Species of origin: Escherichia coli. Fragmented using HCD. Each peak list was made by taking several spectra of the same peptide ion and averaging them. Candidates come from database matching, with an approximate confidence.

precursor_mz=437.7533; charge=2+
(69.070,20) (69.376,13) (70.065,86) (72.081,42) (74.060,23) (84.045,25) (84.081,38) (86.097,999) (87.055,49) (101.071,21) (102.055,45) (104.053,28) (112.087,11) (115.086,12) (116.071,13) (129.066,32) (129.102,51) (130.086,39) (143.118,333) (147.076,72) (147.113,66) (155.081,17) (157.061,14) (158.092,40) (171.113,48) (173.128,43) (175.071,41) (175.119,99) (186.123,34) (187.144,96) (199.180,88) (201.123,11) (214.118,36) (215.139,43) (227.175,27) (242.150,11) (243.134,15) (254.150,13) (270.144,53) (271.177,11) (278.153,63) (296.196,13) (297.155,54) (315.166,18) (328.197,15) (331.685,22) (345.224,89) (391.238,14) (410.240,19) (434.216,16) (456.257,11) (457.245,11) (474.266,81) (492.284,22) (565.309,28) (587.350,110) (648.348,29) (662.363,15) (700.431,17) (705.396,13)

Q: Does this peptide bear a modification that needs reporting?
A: No, none.

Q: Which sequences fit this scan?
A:
- SSILEGIR: 0.99

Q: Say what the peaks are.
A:
- 86.097: immonium L/I
- 143.118: int(GI-28)
- 587.350: y5
- 175.119: y1
- 345.224: y3
- 199.180: int(IL-28)
- 474.266: y4
- 147.076: a2
- 270.144: b3-18
- 171.113: int(GI)
- 102.055: immonium E
- 215.139: int(LE-28)
- 173.128: int(SI-28)
- 175.071: b2
- 158.092: y1-17
- 227.175: int(IL)
- 84.045: immonium E-18
- 700.431: y6
- 328.197: y3-17
- 243.134: int(LE)
- 157.061: b2-18
- 271.177: y2-17
- 201.123: int(SI)
- 112.087: immonium R-17
- 456.257: y4-18

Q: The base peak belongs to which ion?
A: m/z 86.097 is assigned as immonium L/I, that is, the immonium ion of leucine or isoleucine.

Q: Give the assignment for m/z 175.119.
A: Ion: y1. m/z: 175.119. Corresponds to the last residue (R), charge 1+.

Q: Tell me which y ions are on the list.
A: y1, y3, y4, y5 and y6.

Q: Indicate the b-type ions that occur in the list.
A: b2.